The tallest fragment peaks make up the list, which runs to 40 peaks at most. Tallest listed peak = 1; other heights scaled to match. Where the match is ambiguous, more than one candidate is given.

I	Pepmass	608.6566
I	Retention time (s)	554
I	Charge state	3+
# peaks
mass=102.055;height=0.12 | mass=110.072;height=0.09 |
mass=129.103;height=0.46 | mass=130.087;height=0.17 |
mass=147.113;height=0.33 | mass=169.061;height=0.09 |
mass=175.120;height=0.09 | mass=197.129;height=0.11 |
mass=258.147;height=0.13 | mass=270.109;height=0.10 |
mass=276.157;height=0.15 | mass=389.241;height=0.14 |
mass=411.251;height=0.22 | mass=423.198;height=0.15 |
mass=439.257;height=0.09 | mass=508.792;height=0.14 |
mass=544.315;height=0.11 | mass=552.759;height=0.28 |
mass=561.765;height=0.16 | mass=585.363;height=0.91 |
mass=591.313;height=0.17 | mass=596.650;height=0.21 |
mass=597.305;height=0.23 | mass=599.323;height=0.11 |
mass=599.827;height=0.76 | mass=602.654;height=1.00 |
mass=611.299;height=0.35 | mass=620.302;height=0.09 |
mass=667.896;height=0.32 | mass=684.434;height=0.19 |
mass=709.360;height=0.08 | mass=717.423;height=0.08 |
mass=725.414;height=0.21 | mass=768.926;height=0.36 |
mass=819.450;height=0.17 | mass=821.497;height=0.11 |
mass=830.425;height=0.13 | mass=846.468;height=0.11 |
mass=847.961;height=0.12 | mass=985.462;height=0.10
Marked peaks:
147.113 → y1+ +K
276.157 → y2+ +E
389.241 → y3+ +I
585.363 → y5+ +PV
684.434 → y6+ +V
821.497 → y7+ +H
411.251 → y7++
667.896 → y12++
725.414 → y13++ +D
768.926 → y14++ +S
819.450 → y15++ +T
847.961 → y16++ +G
620.302 → b12++
129.103 → y1-H2O+
130.087 → y1-NH3+
258.147 → y2-H2O+
169.061 → b2-H2O+
270.109 → b3-H2O+
985.462 → b10-H2O+
561.765 → b11-H2O++
611.299 → b12-H2O++
709.360 → b14-H2O++
830.425 → b16-H2O++
102.055 → a1+
602.654 → precursor-H2O+++
197.129 → internal VP
439.257 → internal PVIE
110.072 → imm(H)
Likeliest peptide: EGTSDGAKEKHVPVIEK
Match probability: 0.99
Not ruled out: none
Mods: none; Calculated monoisotopic mass: 1822.9425 Da; Error: +3.0 ppm; Share of listed intensity explained: 73%; Observed mass: 1822.948 Da; Stretches of unproven order: G6-K10, P13-V14

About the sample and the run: Species listed for the study: Nitratidesulfovibrio vulgaris str. Hildenborough and Methanococcus maripaludis S2. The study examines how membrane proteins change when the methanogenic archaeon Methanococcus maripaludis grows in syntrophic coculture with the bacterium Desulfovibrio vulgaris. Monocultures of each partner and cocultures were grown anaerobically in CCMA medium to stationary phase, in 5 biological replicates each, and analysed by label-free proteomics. Proteins were cut into peptides with trypsin. Instrument = Orbitrap Exploris 480; fragmentation = HCD.